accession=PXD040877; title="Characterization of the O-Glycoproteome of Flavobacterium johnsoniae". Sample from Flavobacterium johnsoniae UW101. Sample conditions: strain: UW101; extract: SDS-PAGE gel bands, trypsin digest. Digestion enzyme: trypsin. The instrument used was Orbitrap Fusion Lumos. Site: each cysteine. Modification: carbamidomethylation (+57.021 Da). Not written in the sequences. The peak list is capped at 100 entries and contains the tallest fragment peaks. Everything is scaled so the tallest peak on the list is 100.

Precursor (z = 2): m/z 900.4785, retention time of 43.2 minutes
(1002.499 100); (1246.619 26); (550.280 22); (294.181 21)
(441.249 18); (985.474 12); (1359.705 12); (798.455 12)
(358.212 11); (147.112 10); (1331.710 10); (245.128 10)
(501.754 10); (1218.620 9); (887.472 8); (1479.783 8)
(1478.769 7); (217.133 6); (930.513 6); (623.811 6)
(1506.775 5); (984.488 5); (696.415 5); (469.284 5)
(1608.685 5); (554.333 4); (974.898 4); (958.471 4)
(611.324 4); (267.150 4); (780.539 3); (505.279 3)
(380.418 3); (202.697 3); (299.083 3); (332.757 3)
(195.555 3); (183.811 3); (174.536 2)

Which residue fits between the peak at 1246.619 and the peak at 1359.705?
The gap comes to 113.086. The residue that fits is leucine or isoleucine (L/I), residue mass 113.084.

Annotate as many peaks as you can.
147.112 is y1 | 217.133 is PF-CO internal | 245.128 is PF internal | 294.181 is y2 | 358.212 is PFL internal | 441.249 is y3 | 501.754 is b9++ | 505.279 is PFLF internal | 550.280 is b10++ | 554.333 is y4 | 611.324 is b6 | 623.811 is b11++ | 798.455 is y6 | 887.472 is b8 | 984.488 is b9-H2O | 985.474 is b9-NH3 | 1002.499 is b9 | 1218.620 is a11 | 1246.619 is b11 | 1331.710 is a12 | 1359.705 is b12 | 1478.769 is a13 | 1479.783 is a13 M+1 | 1506.775 is b13

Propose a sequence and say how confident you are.
- RPTAANLYDPFLFFK | 0.99

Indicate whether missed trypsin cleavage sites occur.
None present.

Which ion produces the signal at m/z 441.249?
The peak at m/z 441.249 is assigned to y3, which represents the last 3 residues (FFK), charge 1+.

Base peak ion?
The ion at m/z 1002.499 is b9, corresponding to the first 9 residues (RPTAANLYD), charge 1+.

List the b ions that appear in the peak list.
b6, b8, b9, b10, b11, b12 and b13.